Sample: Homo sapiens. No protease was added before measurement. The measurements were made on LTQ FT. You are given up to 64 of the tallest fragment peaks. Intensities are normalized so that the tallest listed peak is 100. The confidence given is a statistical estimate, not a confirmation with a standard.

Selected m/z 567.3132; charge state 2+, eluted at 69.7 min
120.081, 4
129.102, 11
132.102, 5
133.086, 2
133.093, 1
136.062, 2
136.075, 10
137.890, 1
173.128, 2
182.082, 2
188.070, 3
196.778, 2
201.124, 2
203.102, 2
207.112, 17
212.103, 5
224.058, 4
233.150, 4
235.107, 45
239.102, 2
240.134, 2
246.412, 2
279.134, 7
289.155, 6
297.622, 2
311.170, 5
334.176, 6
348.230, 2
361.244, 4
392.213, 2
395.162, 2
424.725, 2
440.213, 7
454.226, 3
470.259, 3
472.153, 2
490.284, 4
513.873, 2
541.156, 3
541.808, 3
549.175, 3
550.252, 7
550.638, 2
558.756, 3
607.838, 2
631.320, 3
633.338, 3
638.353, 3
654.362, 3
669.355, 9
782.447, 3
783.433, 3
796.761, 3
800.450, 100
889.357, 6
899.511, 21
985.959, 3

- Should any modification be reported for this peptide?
  No reportable modification.

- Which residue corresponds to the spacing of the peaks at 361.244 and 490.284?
  Gap: 129.040 | Match: glutamate (E) | Residue mass: 129.043

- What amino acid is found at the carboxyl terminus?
  L/I = leucine or isoleucine.

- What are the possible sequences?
  YAVPNVEKTL
Certainty: 0.99

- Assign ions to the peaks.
  800.450,y7
235.107,b2
899.511,y8
207.112,a2
136.075,Imm-Y
669.355,internal PNVEKT
440.213,internal PNVE
334.176,b3
212.103,internal PN
132.102,y1
311.170,internal VPN
233.150,y2
361.244,y3
490.284,y4
783.433,y7-NH3
782.447,y7-H2O
392.213,y7-NH3++